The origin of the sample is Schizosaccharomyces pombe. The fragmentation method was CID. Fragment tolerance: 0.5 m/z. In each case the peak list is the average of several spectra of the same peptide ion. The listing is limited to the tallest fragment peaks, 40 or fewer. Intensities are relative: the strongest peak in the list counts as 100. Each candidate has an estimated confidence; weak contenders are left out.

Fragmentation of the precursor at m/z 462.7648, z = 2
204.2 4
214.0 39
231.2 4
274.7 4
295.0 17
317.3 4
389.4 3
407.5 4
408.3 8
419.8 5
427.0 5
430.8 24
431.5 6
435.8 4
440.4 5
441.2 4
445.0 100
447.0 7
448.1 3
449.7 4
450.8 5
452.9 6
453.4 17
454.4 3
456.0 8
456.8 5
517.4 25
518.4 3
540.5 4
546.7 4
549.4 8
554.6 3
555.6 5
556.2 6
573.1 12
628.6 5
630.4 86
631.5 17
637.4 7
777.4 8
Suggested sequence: FM[+15.9949]ISLLGK 0.99
PTMs: oxidation on M2
Formula: C43H73N9O11S
Calculated mass: 923.5150 Da
Matched intensity: 35%
Bond coverage: 5 of 7
From protein: Condensin complex subunit 3 (cnd3, Q10429)
Position in protein: 764-771
Taxon: Schizosaccharomyces pombe
Peak assignments:
- 204.2: y2
- 317.3: y3
- 517.4: y5
- 630.4: y6
- 777.4: y7
- 295.0: b2
- 408.3: b3
- 518.4: y5 M+1
- 631.5: y6 M+1